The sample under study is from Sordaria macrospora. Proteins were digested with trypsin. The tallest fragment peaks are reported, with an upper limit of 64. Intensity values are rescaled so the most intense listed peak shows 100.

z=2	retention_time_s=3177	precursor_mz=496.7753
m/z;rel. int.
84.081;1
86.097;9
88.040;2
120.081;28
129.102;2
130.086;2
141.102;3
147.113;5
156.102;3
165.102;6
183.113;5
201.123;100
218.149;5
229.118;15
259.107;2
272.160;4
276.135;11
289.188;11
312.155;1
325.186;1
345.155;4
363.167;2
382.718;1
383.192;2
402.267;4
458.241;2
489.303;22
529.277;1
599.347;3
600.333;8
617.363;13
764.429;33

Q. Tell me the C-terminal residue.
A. It is lysine (K).

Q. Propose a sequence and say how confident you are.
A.
- DIFQSIAAK (high)

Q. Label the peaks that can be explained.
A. y1 +K at 147.113, y2 +A at 218.149, y3 +A at 289.188, y4 +I at 402.267, y5 +S at 489.303, y6 +Q at 617.363, y7 +F at 764.429, y7^2+ at 382.718, b2 +DI at 229.118, y1-H2O at 129.102, y1-NH3 at 130.086, y3-NH3 at 272.160, y6-H2O at 599.347, y6-NH3 at 600.333, a1 at 88.040, a2 at 201.123, internal FQ at 276.135, internal FQS-H2O at 345.155, internal FQS at 363.167, immonium K-NH3 at 84.081, immonium L/I at 86.097, immonium F at 120.081

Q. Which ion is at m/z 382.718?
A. It is y7^2+ at m/z 382.718: the last 7 residues (FQSIAAK), charge 2+.

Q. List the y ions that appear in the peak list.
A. y1, y2, y3, y4, y5, y6 and y7.

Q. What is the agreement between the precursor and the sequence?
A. The error is +2.2 ppm, given a calculated m/z of 496.7742.

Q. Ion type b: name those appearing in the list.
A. b2.